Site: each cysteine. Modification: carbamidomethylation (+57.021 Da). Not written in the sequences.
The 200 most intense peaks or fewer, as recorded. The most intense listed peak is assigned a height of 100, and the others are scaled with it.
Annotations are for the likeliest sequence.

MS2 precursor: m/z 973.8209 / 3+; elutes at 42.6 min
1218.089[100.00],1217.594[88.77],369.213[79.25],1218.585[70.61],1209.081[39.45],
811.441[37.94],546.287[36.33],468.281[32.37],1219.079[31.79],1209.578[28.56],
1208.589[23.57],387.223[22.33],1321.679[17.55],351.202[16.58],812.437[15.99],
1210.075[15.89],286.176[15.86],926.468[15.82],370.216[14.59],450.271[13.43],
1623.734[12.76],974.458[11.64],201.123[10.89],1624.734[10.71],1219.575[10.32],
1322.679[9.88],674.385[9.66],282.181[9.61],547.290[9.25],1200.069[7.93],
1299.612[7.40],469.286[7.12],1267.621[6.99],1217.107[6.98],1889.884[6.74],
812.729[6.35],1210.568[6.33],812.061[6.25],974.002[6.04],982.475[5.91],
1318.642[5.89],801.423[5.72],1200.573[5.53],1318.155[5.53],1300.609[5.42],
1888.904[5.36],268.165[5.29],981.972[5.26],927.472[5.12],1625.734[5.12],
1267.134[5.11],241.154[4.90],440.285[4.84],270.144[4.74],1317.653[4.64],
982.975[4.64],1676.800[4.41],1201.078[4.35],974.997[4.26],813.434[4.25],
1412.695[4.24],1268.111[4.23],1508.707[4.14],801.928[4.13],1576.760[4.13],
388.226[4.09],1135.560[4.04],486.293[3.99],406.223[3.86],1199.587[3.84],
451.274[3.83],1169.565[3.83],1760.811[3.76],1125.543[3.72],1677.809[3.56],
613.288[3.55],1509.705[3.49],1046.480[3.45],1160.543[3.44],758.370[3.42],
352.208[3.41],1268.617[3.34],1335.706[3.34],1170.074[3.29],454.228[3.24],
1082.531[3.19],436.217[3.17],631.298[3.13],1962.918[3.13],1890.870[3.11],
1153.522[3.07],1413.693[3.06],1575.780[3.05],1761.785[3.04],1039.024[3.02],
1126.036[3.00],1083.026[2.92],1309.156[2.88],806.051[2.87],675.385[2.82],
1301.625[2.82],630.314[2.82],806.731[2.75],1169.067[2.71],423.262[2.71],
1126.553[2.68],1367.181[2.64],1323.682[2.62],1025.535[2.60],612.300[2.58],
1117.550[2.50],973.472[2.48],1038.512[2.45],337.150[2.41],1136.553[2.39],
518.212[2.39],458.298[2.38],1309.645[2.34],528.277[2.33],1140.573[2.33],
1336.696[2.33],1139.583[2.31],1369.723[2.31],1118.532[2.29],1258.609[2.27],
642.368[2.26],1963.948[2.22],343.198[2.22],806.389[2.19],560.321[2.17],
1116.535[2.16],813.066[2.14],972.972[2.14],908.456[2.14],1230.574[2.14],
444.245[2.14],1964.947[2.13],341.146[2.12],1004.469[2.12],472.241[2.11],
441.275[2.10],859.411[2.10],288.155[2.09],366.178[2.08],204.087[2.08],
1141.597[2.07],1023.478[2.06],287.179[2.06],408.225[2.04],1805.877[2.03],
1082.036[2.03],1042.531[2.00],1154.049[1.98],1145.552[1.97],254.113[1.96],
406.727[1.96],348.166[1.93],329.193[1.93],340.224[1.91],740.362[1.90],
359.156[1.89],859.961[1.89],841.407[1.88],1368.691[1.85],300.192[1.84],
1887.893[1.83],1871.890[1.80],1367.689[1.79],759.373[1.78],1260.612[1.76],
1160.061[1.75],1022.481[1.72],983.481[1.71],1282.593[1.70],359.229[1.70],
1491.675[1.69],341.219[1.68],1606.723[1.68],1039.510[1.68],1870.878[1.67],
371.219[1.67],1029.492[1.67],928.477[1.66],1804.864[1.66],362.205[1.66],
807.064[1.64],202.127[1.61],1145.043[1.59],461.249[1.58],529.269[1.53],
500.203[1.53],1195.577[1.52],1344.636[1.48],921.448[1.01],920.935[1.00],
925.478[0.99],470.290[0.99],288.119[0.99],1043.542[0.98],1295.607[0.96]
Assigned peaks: int VT (201.123) | int VT M+1 (202.127) | b3-18 (268.165) | int SSL-18 (270.144) | int VVT-18 (282.181) | b3 (286.176) | b3 M+1 (287.179) | int SSL (288.155) | int VVT (300.192) | int PSSS (359.156) | a4 (359.229) | y3 (362.205) | b4-18 (369.213) | b4-18 M+1 (370.216) | b4-18 M+2 (371.219) | b4 (387.223) | b4 M+1 (388.226) | y7^2 (406.223) | y7^2 M+1 (406.727) | a5 (458.298) | b5-18 (468.281) | b5-18 M+1 (469.286) | b5-18 M+2 (470.290) | int PSSSL (472.241) | b5 (486.293) | y5-18 (528.277) | y5-17 (529.269) | y5 (546.287) | y5 M+1 (547.290) | y6 (674.385) | y6 M+1 (675.385) | y7 (811.441) | y7 M+1 (812.437) | y7 M+2 (813.434) | y8-18 (908.456) | y8 (926.468) | y8 M+1 (927.472) | y8 M+2 (928.477) | y17^2 (981.972) | y17^2 M+1 (982.475) | y17^2 M+2 (982.975) | y17^2 M+3 (983.481) | y9 (1025.535) | y18^2 (1038.512) | y19^2 (1082.036) | y19^2 M+1 (1082.531) | y19^2 M+2 (1083.026) | y20-18^2 (1116.535) | y20^2 (1125.543) | y20^2 M+1 (1126.036) | y10 (1139.583) | y21-18^2 (1160.061) | y21-17^2 (1160.543) | y21^2 (1169.067) | y21^2 M+1 (1169.565) | y21^2 M+2 (1170.074) | y22-18^2 (1208.589) | y22-17^2 (1209.081) | y22-17^2 M+1 (1209.578) | y22-17^2 M+2 (1210.075) | y22-17^2 M+3 (1210.568) | y22^2 (1217.594) | y22^2 M+1 (1218.089) | y22^2 M+2 (1218.585) | y22^2 M+3 (1219.079) | y23-17^2 (1258.609) | y23^2 (1267.134) | y11-17 (1282.593) | y11 (1299.612) | y11 M+1 (1300.609) | y24^2 (1317.653) | y24^2 M+1 (1318.155) | y25^2 (1367.181) | y25^2 M+1 (1367.689) | y12 (1412.695) | y12 M+1 (1413.693) | y13 (1575.780) | y14 (1676.800) | y14 M+1 (1677.809) | y15 (1804.864) | y15 M+1 (1805.877) | y16-18 (1887.893) | y16-17 (1888.904) | y17 (1962.918)
Suggested sequence: SVVTVPSSSLGTQTYICNVN(+0.98)HKPSNTK
Estimated confidence: very high, 99%
Modifications: deamidation on N20
Elemental formula: C124H203N35O44S
Calculated mass: 2918.4444 Da
Share of listed intensity explained: 69%
Precursor neutral mass: 2918.441 Da

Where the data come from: The biological material was derived from Homo sapiens. Experimental condition: material: serum antibodies; extract: desmoglein affinity column unbound fraction; method: LC-MS/MS, Q Exactive Plus. Peptides were fragmented with HCD.